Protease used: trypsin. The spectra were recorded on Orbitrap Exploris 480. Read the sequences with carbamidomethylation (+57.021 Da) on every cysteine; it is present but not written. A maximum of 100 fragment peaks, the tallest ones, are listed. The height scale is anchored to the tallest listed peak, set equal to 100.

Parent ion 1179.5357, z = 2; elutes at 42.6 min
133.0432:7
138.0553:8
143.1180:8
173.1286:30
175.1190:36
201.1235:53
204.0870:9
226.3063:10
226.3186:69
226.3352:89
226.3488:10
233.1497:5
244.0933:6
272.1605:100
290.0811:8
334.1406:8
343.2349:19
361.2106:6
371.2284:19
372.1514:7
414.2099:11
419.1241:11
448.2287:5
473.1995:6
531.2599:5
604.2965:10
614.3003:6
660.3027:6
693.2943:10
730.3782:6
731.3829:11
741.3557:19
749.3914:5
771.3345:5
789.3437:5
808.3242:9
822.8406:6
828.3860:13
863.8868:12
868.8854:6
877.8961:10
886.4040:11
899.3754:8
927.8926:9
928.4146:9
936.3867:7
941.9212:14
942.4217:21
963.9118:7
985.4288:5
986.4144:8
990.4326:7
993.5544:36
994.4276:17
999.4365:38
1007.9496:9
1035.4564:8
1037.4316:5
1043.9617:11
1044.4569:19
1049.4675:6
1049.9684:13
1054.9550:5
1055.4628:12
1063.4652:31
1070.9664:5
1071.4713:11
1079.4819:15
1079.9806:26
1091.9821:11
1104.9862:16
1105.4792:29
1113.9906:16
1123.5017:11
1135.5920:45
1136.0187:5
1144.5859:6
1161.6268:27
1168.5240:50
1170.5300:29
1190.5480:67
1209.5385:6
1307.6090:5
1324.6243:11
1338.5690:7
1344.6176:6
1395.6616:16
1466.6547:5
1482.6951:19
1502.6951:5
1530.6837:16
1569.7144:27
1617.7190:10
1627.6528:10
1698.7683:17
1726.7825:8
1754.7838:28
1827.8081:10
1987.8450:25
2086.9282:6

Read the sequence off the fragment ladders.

The precursor sits at m/z 1179.5357 with charge 2+, so the neutral mass is 2357.057 Da.

y ladder from the C-terminus, baseline water + proton = 19.018:
y2 233.1497: +214.1319 = maybe L/I + T; order not shown
y3 361.2106: +128.0609 = Q
y5 604.2965: +243.0859 = maybe D + Q, or E + N, or G + W; order not shown
y6 741.3557: +137.0592 = H
y7 828.3860: +87.0303 = S
y 1071.4713: +243.0853 = maybe D + Q, or E + N, or G + W; order not shown
y 1168.5240: +97.0527 = P
y 1324.6243: +156.1003 = R
y 1395.6616: +71.0373 = A
y 1482.6951: +87.0335 = S
y 1569.7144: +87.0193 = S
y 1698.7683: +129.0539 = E
y 1827.8081: +129.0398 = E
y 1987.8450: +160.0369 = C(+57.02)
y 2086.9282: +99.0832 = V
From the last y ion to the whole peptide (MH+): 271.14 = maybe D + R; order not shown

Series: b; read from: N-terminus; start: a proton (1.007):
b2 201.1235: +200.1162 = maybe L/I + S, or T + V; order not shown
b3 272.1605: +71.0370 = A
b4 371.2284: +99.0679 = V
b5 531.2599: +160.0315 = C(+57.02)
b6 660.3027: +129.0428 = E
b7 789.3437: +129.0410 = E
b 1190.5480: +401.2043 = a stretch that the mass alone does not identify
b 1344.6176: +154.0696 = maybe G + P; order not shown
b 1530.6837: +186.0661 = maybe W, or A + D, or E + G; order not shown
b 1617.7190: +87.0353 = S
b 1754.7838: +137.0648 = H

Joining the ladders at b 1344.6176 and y 1071.4713: 57.02 = G

Sequence with mass gaps: <gap 200.1162>AVCEESSARPG<gap 186.0661>SH<gap 243.0859>Q<gap 214.1319>.

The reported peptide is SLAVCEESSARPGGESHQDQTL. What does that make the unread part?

- SL: calculated 200.116, observed 200.1162
- GE: calculated 186.064, observed 186.0661
- QD: calculated 243.086, observed 243.0859
- TL: calculated 214.132, observed 214.1319
Calculated mass 2357.055 Da; observed 2357.057 Da.

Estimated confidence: 0.99
Identified fragments: [(133.0432, "Imm-C(cam)"), (173.1286, "a2"), (201.1235, "b2"), (233.1497, "y2"), (244.0933, "QD internal"), (272.1605, "b3"), (290.0811, "CE internal"), (343.2349, "a4"), (361.2106, "y3"), (371.2284, "b4"), (372.1514, "QDQ internal"), (419.1241, "CEE internal"), (473.1995, "QDQT internal"), (531.2599, "b5"), (604.2965, "y5"), (660.3027, "b6"), (741.3557, "y6"), (771.3345, "b7-H2O"), (789.3437, "b7"), (828.3860, "y7"), (868.8854, "b17-H2O²⁺"), (877.8961, "b17²⁺"), (941.9212, "b18²⁺"), (942.4217, "b18²⁺ iso1"), (985.4288, "y18-H2O²⁺"), (990.4326, "b19-H2O²⁺"), (994.4276, "y18²⁺"), (999.4365, "b19²⁺"), (1043.9617, "y19²⁺"), (1044.4569, "y19²⁺ iso1"), (1054.9550, "b20-NH3²⁺"), (1055.4628, "b20-NH3²⁺ iso1"), (1063.4652, "b20²⁺"), (1070.9664, "y20-NH3²⁺"), (1071.4713, "y10"), (1079.4819, "y20²⁺"), (1079.9806, "y20²⁺ iso1"), (1104.9862, "b21-H2O²⁺"), (1105.4792, "b21-NH3²⁺"), (1113.9906, "b21²⁺"), (1136.0187, "y21²⁺"), (1168.5240, "y11"), (1170.5300, "precursor-H2O²⁺"), (1190.5480, "b11"), (1307.6090, "y12-NH3"), (1324.6243, "y12"), (1344.6176, "b13"), (1395.6616, "y13"), (1482.6951, "y14"), (1502.6951, "a15"), (1530.6837, "b15"), (1569.7144, "y15"), (1617.7190, "b16"), (1698.7683, "y16"), (1726.7825, "a17"), (1754.7838, "b17"), (1827.8081, "y17"), (1987.8450, "y18"), (2086.9282, "y19")]